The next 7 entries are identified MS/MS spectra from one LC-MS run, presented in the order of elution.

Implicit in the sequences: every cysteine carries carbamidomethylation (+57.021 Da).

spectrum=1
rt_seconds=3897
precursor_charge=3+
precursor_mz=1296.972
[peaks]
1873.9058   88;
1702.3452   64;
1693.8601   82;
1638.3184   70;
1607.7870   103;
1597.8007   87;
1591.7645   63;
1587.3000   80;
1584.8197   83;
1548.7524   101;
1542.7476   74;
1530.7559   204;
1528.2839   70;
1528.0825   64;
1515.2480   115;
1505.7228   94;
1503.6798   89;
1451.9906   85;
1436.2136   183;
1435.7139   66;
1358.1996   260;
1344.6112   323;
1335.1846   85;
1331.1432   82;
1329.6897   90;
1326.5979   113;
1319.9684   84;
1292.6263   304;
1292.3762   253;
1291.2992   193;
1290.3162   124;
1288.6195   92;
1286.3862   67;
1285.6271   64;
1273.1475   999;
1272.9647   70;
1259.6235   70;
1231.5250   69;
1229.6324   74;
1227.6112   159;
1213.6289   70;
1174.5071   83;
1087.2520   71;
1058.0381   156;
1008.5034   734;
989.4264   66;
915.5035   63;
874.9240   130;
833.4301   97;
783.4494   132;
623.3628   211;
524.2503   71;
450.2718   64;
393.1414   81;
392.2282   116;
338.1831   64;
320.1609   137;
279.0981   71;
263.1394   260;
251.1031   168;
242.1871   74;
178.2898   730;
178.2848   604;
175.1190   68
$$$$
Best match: GGEELETLCNAGIPFSVVPGITAASGCSAYSGIPLTHR, 0.90
PTMs: only the fixed ones; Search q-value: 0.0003; Protein match: Siroheme synthase (cysG, P0AEA9); Residues whose order the peaks leave open: G1-L5, E6-T7, N10-A11, P14-V17, P19-I21, T22-A24, S25-I33, P34-H37
Peaks accounted for: y1 175.1190; y5 623.3628; y14 1505.7228; y17++ 874.9240; y20++ 1008.5034; y21++ 1058.0381; y25++ 1273.1475; y26++ 1329.6897; y27++ 1358.1996; y30++ 1530.7559; y31++ 1587.3000; y33++ 1702.3452; b9 989.4264; b11 1174.5071; b12 1231.5250; b13 1344.6112; b18 1873.9058; b13-H2O 1326.5979; prec-NH3+++ 1291.2992; internal YS 251.1031

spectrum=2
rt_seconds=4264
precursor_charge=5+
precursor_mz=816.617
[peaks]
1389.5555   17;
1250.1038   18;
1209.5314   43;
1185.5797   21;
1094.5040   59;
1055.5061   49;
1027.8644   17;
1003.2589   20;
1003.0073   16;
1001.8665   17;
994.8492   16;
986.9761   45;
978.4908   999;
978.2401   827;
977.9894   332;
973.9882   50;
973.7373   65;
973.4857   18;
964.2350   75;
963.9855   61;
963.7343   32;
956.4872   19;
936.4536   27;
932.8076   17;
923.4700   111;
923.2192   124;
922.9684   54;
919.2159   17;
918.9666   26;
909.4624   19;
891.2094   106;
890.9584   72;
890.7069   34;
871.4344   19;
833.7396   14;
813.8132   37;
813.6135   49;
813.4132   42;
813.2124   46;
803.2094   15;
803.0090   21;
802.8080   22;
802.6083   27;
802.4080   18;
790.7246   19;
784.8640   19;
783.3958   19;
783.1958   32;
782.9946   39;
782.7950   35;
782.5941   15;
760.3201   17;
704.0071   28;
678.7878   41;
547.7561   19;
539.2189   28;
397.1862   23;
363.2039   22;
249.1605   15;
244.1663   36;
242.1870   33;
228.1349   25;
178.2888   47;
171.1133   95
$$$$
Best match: AVGYEGNAHVTIAALIEFIHTATLLHDDVVDESDMRR, 0.90
PTMs: none; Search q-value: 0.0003; Protein match: Octaprenyl diphosphate synthase (ispB, P0AD57); Residues whose order the peaks leave open: Y4-V10, T11-I12, A14-L15, F18-I19, A22-D31, E32-R37
Peaks accounted for: y6++ 397.1862; y16++ 936.4536; y17++ 986.9761; y18++ 1055.5061; y18+++ 704.0071; y20++ 1185.5797; y20+++ 790.7246; y21++ 1250.1038; y21+++ 833.7396; y22+++ 871.4344; y24+++ 932.8076; y25+++ 956.4872; y27+++ 1027.8644; y35^5 782.5941; y36^5 802.4080; b2 171.1133; b3 228.1349; y13-H2O++ 784.8640; prec-NH3^5 813.2124; y35^5 13C 782.7950; y35^5 13C2 782.9946; y35^5 13C3 783.1958; y36^5 13C 802.6083; y36^5 13C2 802.8080; y36^5 13C3 803.0090; prec-NH3^5 13C 813.4132; prec-NH3^5 13C2 813.6135; prec-NH3^5 13C3 813.8132

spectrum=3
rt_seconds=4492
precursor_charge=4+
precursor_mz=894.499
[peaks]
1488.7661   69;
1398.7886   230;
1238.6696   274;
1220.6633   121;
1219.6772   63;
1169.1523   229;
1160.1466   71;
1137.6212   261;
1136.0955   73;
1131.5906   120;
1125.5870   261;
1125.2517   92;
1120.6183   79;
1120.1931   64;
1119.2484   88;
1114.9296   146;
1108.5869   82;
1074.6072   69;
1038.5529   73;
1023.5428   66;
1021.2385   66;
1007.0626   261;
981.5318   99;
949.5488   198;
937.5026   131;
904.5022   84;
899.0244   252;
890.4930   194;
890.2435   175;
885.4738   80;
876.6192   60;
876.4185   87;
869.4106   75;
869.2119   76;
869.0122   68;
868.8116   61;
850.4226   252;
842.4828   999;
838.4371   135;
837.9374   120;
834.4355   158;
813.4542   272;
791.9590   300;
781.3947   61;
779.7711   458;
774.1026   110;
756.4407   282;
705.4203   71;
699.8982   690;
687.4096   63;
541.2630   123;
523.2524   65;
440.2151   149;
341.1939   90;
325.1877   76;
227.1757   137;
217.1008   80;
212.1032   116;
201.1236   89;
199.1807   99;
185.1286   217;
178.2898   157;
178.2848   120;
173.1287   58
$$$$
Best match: LLLTTYFEGVTPNLDTITALPVQGLHVDLVHGK, 0.99
PTMs: none; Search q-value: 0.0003; Protein match: 5-methyltetrahydropteroyltriglutamate--homocysteine methyltransferase (metE, Q8X8L5); Residues whose order the peaks leave open: L3-Y6, F7-E8, N13-L14, P21-Q23, G24-L25, H26-V30, H31-K33
Peaks accounted for: y3 341.1939; y8 904.5022; y10 1074.6072; y13 1398.7886; y13++ 699.8982; y14++ 756.4407; y15++ 791.9590; y16++ 842.4828; y17++ 899.0244; y18++ 949.5488; y19++ 1007.0626; y21++ 1120.6183; y22++ 1169.1523; y22+++ 779.7711; y23++ 1219.6772; y23+++ 813.4542; b2 227.1757; b6 705.4203; b8 981.5318; b9 1038.5529; b10 1137.6212; b11 1238.6696; y22-H2O++ 1160.1466; b6-H2O 687.4096; b11-H2O 1220.6633; a2 199.1807; prec-NH3++++ 890.2435; internal VT-CO 173.1287; internal AL 185.1286; internal VT 201.1236; internal PN 212.1032; internal PNL 325.1877; internal PNLD 440.2151; internal PNLDT 541.2630; prec-NH3++++ 13C 890.4930

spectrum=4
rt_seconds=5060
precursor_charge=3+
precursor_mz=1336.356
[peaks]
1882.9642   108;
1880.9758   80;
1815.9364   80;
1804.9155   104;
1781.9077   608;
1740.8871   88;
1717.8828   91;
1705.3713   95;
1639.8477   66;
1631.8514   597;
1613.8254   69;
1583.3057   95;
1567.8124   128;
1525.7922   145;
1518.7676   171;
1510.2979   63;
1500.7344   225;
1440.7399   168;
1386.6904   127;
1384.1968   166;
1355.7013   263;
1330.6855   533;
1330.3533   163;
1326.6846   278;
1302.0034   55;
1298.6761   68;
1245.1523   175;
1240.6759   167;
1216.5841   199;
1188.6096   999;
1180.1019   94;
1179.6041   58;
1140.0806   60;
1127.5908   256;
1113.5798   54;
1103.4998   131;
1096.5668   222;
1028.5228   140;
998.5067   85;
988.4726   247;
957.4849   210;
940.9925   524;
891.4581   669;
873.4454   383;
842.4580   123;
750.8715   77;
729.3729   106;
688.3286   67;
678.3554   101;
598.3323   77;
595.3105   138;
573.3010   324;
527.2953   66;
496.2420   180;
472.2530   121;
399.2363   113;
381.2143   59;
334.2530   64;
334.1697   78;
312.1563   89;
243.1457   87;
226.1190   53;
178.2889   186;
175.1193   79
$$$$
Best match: NKGVQAMLDAVIDYLPSPVDVPAINGILDDGKDTPAER, 0.99
PTMs: none; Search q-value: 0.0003; Protein match: Elongation factor G (fusA, P0A6N0); Residues whose order the peaks leave open: N1-K2, G3-V4, P18-V19, P22-A23, G26-I27, G31-K32, P35-E37
Peaks accounted for: y1 175.1193; y4 472.2530; y5 573.3010; y6 688.3286; y8 873.4454; y9 988.4726; y10 1103.4998; y11 1216.5841; y13 1386.6904; y14 1500.7344; y14++ 750.8715; y15 1613.8254; y17 1781.9077; y17++ 891.4581; y18 1880.9758; y18++ 940.9925; y19++ 998.5067; y21++ 1096.5668; y22++ 1140.0806; y23++ 1188.6096; y24++ 1245.1523; y25++ 1326.6846; y26++ 1384.1968; y27++ 1440.7399; y29++ 1525.7922; y30++ 1583.3057; y31++ 1639.8477; y32++ 1705.3713; y33++ 1740.8871; y34++ 1804.9155; y36++ 1882.9642; b2 243.1457; b4 399.2363; b5 527.2953; b6 598.3323; b7 729.3729; b8 842.4580; b9 957.4849; b10 1028.5228; b11 1127.5908; b12 1240.6759; b13 1355.7013; b13++ 678.3554; b14 1518.7676; b15 1631.8514; b17 1815.9364; b21++ 1113.5798; b29++ 1510.2979; b30++ 1567.8124; b33++ 1717.8828; y23-H2O++ 1179.6041; y23-NH3++ 1180.1019; b2-NH3 226.1190; prec-H2O+++ 1330.3533; prec-NH3+++ 1330.6855; internal PVD 312.1563; internal PSPV 381.2143; internal PSPVD 496.2420; internal PSPVDV 595.3105

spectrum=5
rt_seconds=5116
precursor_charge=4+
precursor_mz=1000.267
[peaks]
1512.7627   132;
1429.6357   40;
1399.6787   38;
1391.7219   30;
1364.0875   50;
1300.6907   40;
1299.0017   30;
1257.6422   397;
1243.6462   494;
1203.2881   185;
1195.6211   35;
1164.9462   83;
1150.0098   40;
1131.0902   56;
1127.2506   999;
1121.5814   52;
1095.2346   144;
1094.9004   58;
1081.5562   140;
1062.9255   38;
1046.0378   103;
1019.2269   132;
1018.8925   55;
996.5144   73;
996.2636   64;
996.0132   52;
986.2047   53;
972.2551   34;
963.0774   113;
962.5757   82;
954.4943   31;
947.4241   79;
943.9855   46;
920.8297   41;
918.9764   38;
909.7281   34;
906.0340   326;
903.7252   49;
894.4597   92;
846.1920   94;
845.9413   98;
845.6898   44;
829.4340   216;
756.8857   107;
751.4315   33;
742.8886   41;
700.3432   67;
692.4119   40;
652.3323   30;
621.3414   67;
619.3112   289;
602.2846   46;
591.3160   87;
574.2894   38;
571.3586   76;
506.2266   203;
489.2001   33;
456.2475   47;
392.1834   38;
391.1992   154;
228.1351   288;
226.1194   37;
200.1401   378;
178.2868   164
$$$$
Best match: NLYDLPPEEAKEIPQVAGSLEEALNELDLDREFLK, 0.90
PTMs: none; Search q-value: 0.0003; Protein match: Glutamine synthetase (glnA, P0A9C7); Residues whose order the peaks leave open: N1-L2, P7-E12, P14-Q15, G18-L24, N25-D30, R31-K35
Peaks accounted for: y5 692.4119; y11 1391.7219; y18++ 1046.0378; y19++ 1081.5562; y20++ 1131.0902; y22++ 1243.6462; y22+++ 829.4340; y29+++ 1094.9004; y30+++ 1127.2506; y31+++ 1164.9462; y32+++ 1203.2881; y33+++ 1257.6422; b2 228.1351; b3 391.1992; b4 506.2266; b5 619.3112; b12 1399.6787; b12++ 700.3432; b13 1512.7627; b13++ 756.8857; b16++ 918.9764; b17++ 954.4943; b4-NH3 489.2001; b5-NH3 602.2846; a2 200.1401; a5 591.3160; prec-NH3++++ 996.0132; internal PQ 226.1194; internal LYD 392.1834; internal PPEEAK 652.3323; prec-NH3++++ 13C 996.2636; prec-NH3++++ 13C2 996.5144; y29+++ 13C 1095.2346

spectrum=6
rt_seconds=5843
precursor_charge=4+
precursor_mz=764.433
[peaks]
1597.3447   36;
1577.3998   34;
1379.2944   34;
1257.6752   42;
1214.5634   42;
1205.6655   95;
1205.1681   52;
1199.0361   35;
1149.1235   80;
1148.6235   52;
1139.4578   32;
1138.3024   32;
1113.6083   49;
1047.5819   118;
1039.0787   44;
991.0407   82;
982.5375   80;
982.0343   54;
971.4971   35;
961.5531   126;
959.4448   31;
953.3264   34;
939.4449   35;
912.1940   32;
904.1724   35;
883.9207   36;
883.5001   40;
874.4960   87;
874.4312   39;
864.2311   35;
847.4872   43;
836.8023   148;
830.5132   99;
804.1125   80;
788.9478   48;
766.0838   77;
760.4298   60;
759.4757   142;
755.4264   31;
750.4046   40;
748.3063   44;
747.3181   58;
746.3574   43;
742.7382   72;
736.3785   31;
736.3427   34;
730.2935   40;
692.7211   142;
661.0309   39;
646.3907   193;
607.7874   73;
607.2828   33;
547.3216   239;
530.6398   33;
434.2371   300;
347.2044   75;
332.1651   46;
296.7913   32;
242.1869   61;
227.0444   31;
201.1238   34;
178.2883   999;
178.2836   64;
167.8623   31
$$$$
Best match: KILLM(ox)HTPTVLTETVADTLMALVLSTAR, 0.90
PTMs: oxidation on M5; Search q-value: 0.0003; Protein match: Glyoxylate/hydroxypyruvate reductase B (tkrA, P58220); Residues whose order the peaks leave open: K1-I2, L3-V15, A16-T18, T26-R28
Peaks accounted for: y3 347.2044; y4 434.2371; y5 547.3216; y6 646.3907; y7 759.4757; y8 830.5132; y9 961.5531; b2 242.1869; b15++ 847.4872; b18++ 991.0407; b18+++ 661.0309; b19++ 1047.5819; b21++ 1148.6235; b21+++ 766.0838; b22++ 1205.1681; b23+++ 836.8023; b24+++ 874.4960; b14-H2O++ 788.9478; b18-H2O++ 982.0343; b19-NH3++ 1039.0787; internal TV 201.1238; b18-H2O++ 13C 982.5375; b21++ 13C 1149.1235; b22++ 13C 1205.6655

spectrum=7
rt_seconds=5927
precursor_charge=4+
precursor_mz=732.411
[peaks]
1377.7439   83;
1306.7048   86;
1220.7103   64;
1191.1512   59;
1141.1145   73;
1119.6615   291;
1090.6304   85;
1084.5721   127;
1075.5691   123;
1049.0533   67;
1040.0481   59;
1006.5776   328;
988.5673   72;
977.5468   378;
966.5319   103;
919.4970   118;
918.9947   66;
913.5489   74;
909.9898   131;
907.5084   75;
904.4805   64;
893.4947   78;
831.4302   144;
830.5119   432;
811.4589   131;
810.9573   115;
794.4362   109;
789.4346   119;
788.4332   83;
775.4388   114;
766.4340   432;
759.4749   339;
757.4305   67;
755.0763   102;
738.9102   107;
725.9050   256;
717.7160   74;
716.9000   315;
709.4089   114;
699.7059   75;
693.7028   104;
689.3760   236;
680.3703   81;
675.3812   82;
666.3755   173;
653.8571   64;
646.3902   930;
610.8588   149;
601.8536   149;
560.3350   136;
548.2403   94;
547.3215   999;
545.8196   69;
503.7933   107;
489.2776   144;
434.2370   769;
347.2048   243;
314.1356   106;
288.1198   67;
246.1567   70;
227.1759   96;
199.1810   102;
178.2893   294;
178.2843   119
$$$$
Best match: ILLMHTPTVLTETVADTLM(ox)ALVLSTAR, 0.99
PTMs: oxidation on M19; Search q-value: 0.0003; Protein match: Glyoxylate/hydroxypyruvate reductase B (tkrA, P58220); Residues whose order the peaks leave open: L3-T6, P7-T8, D16-T17, A26-R27
Peaks accounted for: y2 246.1567; y3 347.2048; y4 434.2370; y5 547.3215; y6 646.3902; y7 759.4749; y8 830.5119; y9 977.5468; y9++ 489.2776; y10 1090.6304; y10++ 545.8196; y12 1306.7048; y12++ 653.8571; y13 1377.7439; y13++ 689.3760; y14++ 738.9102; y15++ 789.4346; y17++ 904.4805; b2 227.1759; b6 709.4089; b8 907.5084; b9 1006.5776; b9++ 503.7933; b10 1119.6615; b10++ 560.3350; b11 1220.7103; b11++ 610.8588; b12++ 675.3812; b13++ 725.9050; b14++ 775.4388; b15++ 810.9573; b17++ 918.9947; b19++ 1049.0533; b20++ 1084.5721; b21++ 1141.1145; y9-CH4SO 913.5489; y13-H2O++ 680.3703; y15-CH4SO++ 757.4305; b9-H2O 988.5673; b11-H2O++ 601.8536; b12-H2O++ 666.3755; b13-H2O++ 716.9000; b14-H2O++ 766.4340; b17-H2O++ 909.9898; b18-H2O++ 966.5319; b19-H2O++ 1040.0481; b20-H2O++ 1075.5691; a2 199.1810; internal ADT 288.1198; b15++ 13C 811.4589; b17++ 13C 919.4970

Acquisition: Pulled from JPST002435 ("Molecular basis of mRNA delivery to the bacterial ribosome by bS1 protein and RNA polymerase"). Species sampled: Escherichia coli. Proteins were proteolysed with trypsin. Instrument = Orbitrap Fusion Lumos; fragmentation = HCD.